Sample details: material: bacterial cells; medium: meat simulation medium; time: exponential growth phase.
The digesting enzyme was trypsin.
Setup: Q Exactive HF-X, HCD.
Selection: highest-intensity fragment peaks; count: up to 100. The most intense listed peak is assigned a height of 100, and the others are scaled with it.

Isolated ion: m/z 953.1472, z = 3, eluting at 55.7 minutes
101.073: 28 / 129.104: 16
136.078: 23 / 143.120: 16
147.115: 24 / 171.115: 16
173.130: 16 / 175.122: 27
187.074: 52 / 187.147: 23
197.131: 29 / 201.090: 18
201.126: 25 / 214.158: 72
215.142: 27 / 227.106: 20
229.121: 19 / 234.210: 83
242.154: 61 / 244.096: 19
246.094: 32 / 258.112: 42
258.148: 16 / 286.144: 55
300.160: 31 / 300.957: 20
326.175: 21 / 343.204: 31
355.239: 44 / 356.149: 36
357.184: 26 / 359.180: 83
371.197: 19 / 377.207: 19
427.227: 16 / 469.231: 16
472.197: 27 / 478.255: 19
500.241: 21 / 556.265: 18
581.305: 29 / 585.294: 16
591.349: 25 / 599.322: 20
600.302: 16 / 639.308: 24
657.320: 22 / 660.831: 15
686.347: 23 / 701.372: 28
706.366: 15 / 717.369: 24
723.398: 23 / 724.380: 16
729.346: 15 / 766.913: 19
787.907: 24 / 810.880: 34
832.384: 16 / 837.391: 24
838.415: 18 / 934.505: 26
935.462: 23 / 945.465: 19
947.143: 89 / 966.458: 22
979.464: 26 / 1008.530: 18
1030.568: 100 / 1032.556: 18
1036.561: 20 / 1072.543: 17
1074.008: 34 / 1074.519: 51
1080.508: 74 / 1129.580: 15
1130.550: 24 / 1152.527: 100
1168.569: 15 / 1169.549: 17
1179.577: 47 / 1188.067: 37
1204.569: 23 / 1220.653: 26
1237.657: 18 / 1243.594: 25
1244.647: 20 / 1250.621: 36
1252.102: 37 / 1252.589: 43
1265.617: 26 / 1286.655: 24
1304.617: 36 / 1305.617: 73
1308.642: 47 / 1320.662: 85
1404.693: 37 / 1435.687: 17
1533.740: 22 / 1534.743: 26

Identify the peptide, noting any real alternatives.
1) QLLQDLGREPSPEEIGEEMDLTTEK [confident, 99%]

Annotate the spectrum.
  101.073 a1
  129.104 y1-H2O
  147.115 y1
  214.158 a2
  242.154 b2
  258.148 y2-H2O
  286.144 internal DLG
  300.160 internal EIG
  355.239 b3
  356.149 internal PEE
  357.184 internal LQD
  377.207 y3
  478.255 y4
  581.305 b5-NH3
  591.349 y5
  706.366 y6
  787.907 b14-H2O++
  810.880 y14++
  947.143 parent-H2O+++
  966.458 y8
  1036.561 b9-NH3
  1074.008 y19++
  1074.519 y19++ M+1
  1130.550 y20++
  1152.527 y10
  1188.067 y21++
  1220.653 b11-NH3
  1237.657 b11
  1243.594 y22-NH3++
  1252.102 y22++
  1265.617 y11
  1308.642 y23++

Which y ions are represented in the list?
y1, y3, y4, y5, y6, y8, y10, y11, y14, y19, y20, y21, y22 and y23.

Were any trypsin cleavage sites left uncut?
Count: 1. Location: after R8.

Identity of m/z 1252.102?
That's y22++ at m/z 1252.102, in other words the last 22 residues (QDLGREPSPEEIGEEMDLTTEK), charge 2+.